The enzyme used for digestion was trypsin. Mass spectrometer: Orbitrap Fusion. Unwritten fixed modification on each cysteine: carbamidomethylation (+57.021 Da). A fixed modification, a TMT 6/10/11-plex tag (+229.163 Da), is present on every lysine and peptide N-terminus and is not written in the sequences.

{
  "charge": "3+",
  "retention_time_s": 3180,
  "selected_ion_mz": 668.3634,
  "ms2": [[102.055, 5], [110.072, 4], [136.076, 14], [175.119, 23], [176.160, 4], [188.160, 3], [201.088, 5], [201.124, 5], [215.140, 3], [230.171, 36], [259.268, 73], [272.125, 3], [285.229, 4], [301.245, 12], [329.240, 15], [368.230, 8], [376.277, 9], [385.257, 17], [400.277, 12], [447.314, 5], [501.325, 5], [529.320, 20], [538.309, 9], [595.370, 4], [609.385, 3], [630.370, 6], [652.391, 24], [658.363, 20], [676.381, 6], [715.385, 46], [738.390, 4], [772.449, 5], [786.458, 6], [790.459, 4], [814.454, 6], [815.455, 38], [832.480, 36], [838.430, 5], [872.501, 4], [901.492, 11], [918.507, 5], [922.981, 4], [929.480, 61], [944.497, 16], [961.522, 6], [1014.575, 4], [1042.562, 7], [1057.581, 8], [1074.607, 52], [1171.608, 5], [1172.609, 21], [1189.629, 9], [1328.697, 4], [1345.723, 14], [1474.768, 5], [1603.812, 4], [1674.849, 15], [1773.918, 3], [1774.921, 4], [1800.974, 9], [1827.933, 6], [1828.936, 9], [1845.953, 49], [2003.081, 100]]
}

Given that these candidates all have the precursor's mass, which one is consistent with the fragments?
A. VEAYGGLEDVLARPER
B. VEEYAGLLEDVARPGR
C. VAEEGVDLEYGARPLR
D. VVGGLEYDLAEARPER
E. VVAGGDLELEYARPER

Option C. Looking at matched b and y ions, we get 6 for A, 4 for B, 19 for C, 4 for D and 4 for E.

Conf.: 0.99
What each peak is: imm E = 102.055, imm Y = 136.076, y1 = 175.119, internal-AE = 201.088, tag ion = 230.171, internal-GVD = 272.125, a1 = 301.245, b1 = 329.240, y3-NH3 = 368.230, y3 = 385.257, b2 = 400.277, a3 = 501.325, b3 = 529.320, y5-NH3 = 595.370, a4 = 630.370, y6-NH3 = 652.391, b4 = 658.363, b5 = 715.385, a6 = 786.458, b6 = 814.454, y7-NH3 = 815.455, y7 = 832.480, b7 = 929.480, y8-NH3 = 944.497, y8 = 961.522, a8 = 1014.575, b8 = 1042.562, y9-NH3 = 1057.581, y9 = 1074.607, b9 = 1171.608, y10-NH3 = 1172.609, y10 = 1189.629, y12-NH3 = 1328.697, y12 = 1345.723, y13 = 1474.768, y14 = 1603.812, y15 = 1674.849, precursor = 2003.081